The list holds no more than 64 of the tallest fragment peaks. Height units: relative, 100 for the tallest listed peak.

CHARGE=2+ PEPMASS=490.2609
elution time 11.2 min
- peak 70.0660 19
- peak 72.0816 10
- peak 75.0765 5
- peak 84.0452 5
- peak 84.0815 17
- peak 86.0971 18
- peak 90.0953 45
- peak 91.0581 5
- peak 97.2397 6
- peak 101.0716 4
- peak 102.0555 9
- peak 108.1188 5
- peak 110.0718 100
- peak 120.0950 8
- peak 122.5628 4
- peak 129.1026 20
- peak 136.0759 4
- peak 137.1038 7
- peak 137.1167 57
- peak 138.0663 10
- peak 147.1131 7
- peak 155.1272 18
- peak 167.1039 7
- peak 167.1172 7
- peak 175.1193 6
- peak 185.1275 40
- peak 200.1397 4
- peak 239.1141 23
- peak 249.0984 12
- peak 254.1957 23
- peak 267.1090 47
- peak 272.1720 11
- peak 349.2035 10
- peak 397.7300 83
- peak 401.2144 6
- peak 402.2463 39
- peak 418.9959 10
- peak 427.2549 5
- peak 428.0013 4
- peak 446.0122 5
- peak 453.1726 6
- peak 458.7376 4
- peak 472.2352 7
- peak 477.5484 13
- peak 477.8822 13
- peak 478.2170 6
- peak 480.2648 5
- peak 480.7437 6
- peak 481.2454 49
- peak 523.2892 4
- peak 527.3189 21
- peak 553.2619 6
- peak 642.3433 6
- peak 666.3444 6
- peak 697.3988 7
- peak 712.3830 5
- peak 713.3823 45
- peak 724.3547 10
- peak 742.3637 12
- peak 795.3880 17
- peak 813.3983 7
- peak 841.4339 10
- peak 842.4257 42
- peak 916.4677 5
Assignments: 185.1275 y1 +R[+10.0083] | 427.2549 y3 +LE | 813.3983 y6 +QEE | 553.2619 b4 | 666.3444 b5 +L | 795.3880 b6 +E | 167.1172 y1-H2O | 84.0452 imm. E-H2O | 86.0971 imm. L/I | 101.0716 imm. Q | 102.0555 imm. E
Interpretation: R[+10.0083]QEELER[+10.0083] - doubtful

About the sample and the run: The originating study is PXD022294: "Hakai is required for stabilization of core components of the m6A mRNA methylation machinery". The sample was prepared from Drosophila melanogaster. The sample: strain: S2R+; material: cells; silac mix: Hakai knockdown (heavy) vs lacZ control knockdown (light), forward. enzyme=trypsin. The mass spectrometer used was Q Exactive Plus, with HCD as the fragmentation method.